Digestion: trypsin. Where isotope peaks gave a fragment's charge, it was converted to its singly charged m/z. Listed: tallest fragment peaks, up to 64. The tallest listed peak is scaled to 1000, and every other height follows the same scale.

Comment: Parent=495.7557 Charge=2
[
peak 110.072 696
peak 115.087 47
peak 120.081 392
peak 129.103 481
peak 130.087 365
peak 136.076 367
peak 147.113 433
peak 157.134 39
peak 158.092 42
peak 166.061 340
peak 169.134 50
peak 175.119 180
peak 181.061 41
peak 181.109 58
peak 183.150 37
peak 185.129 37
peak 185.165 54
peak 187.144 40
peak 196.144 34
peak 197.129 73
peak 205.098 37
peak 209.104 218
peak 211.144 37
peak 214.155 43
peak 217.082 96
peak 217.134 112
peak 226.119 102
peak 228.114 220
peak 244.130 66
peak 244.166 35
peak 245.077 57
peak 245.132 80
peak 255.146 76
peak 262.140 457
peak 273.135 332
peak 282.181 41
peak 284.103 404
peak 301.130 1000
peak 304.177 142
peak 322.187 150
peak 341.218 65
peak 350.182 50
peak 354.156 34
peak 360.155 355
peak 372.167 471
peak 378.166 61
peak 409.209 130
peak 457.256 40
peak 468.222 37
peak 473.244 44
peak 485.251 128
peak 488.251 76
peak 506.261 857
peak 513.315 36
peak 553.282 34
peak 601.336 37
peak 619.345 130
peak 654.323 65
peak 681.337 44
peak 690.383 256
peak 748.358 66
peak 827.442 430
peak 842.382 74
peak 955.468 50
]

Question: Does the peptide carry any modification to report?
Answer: No modification to report.

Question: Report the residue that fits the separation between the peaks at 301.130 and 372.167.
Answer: Observed difference: 71.037. Matching residue: alanine (A). Residue mass: 71.037.

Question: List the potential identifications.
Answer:
* YHALPFDK | 99%

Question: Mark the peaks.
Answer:
- imm(H), 110.072
- imm(F), 120.081
- y1-H2O+, 129.103
- y1-NH3+, 130.087
- imm(Y), 136.076
- y1+, 147.113
- internal-AL-CO, 157.134
- internal-HA-CO, 181.109
- internal-LP-CO, 183.150
- internal-AL, 185.129
- internal-HA, 209.104
- internal-LP, 211.144
- y2-H2O+, 244.130
- y2+, 262.140
- a2+, 273.135
- internal-ALP, 282.181
- b2+, 301.130
- internal-HAL, 322.187
- b3-H2O+, 354.156
- internal-PFD, 360.155
- b3+, 372.167
- y3+, 409.209
- a4+, 457.256
- b4+, 485.251
- y4-H2O+, 488.251
- y4+, 506.261
- y5-H2O+, 601.336
- y5+, 619.345
- y6+, 690.383
- y7+, 827.442

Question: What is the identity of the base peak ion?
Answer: Assignment for m/z 301.130: b2+, i.e. the first 2 residues (YH), charge 1+.